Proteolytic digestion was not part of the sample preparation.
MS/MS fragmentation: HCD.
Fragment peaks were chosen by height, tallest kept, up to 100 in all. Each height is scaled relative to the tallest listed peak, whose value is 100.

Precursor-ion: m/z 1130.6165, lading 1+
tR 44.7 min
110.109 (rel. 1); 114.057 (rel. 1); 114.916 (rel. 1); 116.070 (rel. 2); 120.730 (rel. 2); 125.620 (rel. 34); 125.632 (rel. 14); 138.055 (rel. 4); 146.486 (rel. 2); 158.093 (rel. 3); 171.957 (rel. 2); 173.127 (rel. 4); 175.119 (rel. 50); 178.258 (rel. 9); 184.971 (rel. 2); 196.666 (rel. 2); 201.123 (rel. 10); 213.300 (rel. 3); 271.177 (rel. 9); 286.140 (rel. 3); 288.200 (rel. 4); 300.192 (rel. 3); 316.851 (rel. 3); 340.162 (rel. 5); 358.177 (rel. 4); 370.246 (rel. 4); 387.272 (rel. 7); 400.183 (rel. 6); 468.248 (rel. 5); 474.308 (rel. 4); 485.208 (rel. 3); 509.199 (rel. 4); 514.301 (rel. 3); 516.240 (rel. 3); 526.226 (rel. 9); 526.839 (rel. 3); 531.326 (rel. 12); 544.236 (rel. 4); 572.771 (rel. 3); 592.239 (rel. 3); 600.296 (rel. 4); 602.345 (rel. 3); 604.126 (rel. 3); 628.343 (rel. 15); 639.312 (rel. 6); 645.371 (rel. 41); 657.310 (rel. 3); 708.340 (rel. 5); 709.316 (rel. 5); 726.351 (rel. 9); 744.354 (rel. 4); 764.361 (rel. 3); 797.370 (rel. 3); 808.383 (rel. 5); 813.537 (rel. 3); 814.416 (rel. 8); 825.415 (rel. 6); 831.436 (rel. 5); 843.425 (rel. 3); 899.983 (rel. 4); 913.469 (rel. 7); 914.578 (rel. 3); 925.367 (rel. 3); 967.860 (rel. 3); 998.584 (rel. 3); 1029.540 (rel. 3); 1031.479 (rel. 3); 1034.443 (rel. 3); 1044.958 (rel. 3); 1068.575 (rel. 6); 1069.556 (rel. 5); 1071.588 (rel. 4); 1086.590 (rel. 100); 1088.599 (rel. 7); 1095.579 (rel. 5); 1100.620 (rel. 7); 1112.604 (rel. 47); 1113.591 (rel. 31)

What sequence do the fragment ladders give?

The precursor ion at m/z 1130.6165 carries charge 1+, so its neutral mass is 1129.609 Da.

y-ion ladder, read starting at the C-terminus, from H2O plus a proton (19.018):
y1 175.119: +156.101 = R
y2 288.200: +113.081 = L/I
y3 387.272: +99.072 = V
y4 474.308: +87.036 = S
y5 531.326: +57.018 = G
y6 645.371: +114.045 = N
y ion 831.436: +186.065 = a gap that fits W, or A + D, or E + G (order open)
Last y -> MH+ (whole peptide): 299.18 = a gap that fits L/I + W (order open)

The b ladder begins at 1.007 (a proton) and is read from the N-terminus:
b2 201.123: +200.116 = a gap that fits L/I + S, or T + V (order open)
b3 300.192: +99.069 = V
b ion 600.296: +300.104 = a gap that fits H + Y, or N + W (order open)
b ion 657.310: +57.014 = G
b ion 744.354: +87.044 = S
b ion 843.425: +99.071 = V
MH+ minus water minus the last b ion: 269.18 = a gap that fits L/I + R (order open)

That gives {200.116}V{186.065}NGSVLR; these steps do not settle the rest. Mass does not tell L from I, so L stands for either.

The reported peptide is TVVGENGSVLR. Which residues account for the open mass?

- TV: calculated 200.116, observed 200.116
- GE: calculated 186.064, observed 186.065
The peptide's calculated mass is 1129.609 Da.

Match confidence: confident
Interpreted peaks:
  175.119 y1 +R
  288.200 y2 +L
  387.272 y3 +V
  474.308 y4 +S
  531.326 y5 +G
  645.371 y6 +N
  831.436 y8 +GE
  201.123 b2 +TV
  300.192 b3 +V
  600.296 b6 +GEN
  657.310 b7 +G
  744.354 b8 +S
  843.425 b9 +V
  514.301 y5-NH3
  628.343 y6-NH3
  814.416 y8-NH3
  913.469 y9-NH3
  468.248 b5-H2O
  639.312 b7-H2O
  726.351 b8-H2O
  825.415 b9-H2O
  173.127 a2
  1112.604 p-H2O
  1113.591 p-NH3
  286.140 int. VGE
  400.183 int. VGEN